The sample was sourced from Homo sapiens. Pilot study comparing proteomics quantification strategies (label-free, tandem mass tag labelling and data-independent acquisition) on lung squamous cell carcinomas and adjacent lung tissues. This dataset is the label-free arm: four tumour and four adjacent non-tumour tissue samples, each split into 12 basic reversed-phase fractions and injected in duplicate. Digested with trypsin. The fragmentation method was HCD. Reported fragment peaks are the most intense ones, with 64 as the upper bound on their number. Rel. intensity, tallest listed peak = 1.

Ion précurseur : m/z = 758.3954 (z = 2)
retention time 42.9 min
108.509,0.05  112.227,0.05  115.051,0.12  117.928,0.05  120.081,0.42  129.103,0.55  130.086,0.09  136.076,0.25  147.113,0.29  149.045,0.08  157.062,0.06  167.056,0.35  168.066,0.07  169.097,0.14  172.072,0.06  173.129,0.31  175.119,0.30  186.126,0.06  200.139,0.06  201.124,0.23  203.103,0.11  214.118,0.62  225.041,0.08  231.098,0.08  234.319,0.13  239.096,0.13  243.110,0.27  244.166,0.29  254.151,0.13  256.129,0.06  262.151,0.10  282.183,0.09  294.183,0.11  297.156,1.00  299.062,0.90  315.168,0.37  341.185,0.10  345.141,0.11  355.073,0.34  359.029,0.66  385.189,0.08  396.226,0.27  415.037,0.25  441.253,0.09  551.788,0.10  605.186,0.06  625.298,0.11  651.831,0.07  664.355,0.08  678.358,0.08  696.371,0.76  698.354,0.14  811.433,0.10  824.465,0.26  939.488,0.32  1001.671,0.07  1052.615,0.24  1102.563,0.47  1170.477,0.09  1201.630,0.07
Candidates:
1. (+43.01)-AVTVYDKPASFFK [very strong, 99%]
Chemical formula: C72H106N16O20
Calculated monoisotopic mass: 1514.7769 Da
Precursor mass error: -0.5 ppm
Intensity explained: 56%
Bond coverage: 10 of 12
Measured neutral mass: 1514.776 Da
Residues the ladder does not order: P8-S10
Explained peaks:
b1: 115.051
immonium F: 120.081
y1-H2O: 129.103
y1-NH3: 130.086
immonium Y: 136.076
y1: 147.113
PA internal: 169.097
VT-CO internal: 173.129
a2: 186.126
VT internal: 201.124
b2: 214.118
PAS internal: 256.129
y2: 294.183
b3-H2O: 297.156
b3: 315.168
DKP internal: 341.185
b4-H2O: 396.226
y3: 441.253
y9++: 551.788
y11++: 651.831
y6-H2O: 678.358
y6: 696.371
y7: 824.465
y8: 939.488
y9: 1102.563
y10: 1201.630